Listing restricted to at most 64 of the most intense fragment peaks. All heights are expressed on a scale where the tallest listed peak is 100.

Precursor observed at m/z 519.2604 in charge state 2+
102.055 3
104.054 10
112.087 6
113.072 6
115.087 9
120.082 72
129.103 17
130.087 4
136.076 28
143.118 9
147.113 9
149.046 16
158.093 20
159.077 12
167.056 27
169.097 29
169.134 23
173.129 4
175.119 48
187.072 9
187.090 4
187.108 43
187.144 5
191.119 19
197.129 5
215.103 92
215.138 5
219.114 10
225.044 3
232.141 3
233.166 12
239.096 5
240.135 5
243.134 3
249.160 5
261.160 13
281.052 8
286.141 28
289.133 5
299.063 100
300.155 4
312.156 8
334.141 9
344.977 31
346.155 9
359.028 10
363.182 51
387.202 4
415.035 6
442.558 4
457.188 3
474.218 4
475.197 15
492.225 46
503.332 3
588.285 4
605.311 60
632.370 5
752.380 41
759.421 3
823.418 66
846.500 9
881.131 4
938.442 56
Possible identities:
* VDAFIEGMR [99%]
Mods: none | Elemental formula: C45H72N12O14S | Calculated mass: 1036.5012 Da | Share of listed intensity explained: 65% | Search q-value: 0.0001 | Protein match: 4Fe-4S ferredoxin-type domain-containing protein (HMPREF9195_02062, A0AA87TFS3) | Protein positions: 162-170
Annotation: 175.119: y(1); 363.182: y(3); 492.225: y(4); 605.311: y(5); 752.380: y(6); 823.418: y(7); 938.442: y(8); 215.103: b(2); 286.141: b(3); 158.093: y(1)-NH3; 289.133: y(2)-NH3; 346.155: y(3)-NH3; 474.218: y(4)-H2O; 475.197: y(4)-NH3; 588.285: y(5)-NH3; 187.108: a(2); 159.077: int. DA-CO; 187.072: int. DA; 191.119: int. AF-CO; 215.138: int. IE-CO; 219.114: int. AF; 233.166: int. FI-CO; 243.134: int. IE; 261.160: int. FI; 300.155: int. IEG; 334.141: int. DAF; 102.055: imm(E); 104.054: imm(M); 112.087: imm(R-NH3); 120.082: imm(F)

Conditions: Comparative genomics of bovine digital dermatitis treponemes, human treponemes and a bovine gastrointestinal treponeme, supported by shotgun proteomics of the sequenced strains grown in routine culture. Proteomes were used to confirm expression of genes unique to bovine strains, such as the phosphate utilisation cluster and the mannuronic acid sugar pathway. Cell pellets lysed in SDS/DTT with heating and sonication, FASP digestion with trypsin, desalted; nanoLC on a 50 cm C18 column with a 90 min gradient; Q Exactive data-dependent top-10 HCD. The digesting enzyme was trypsin. Measurements were performed with Q Exactive as the instrument.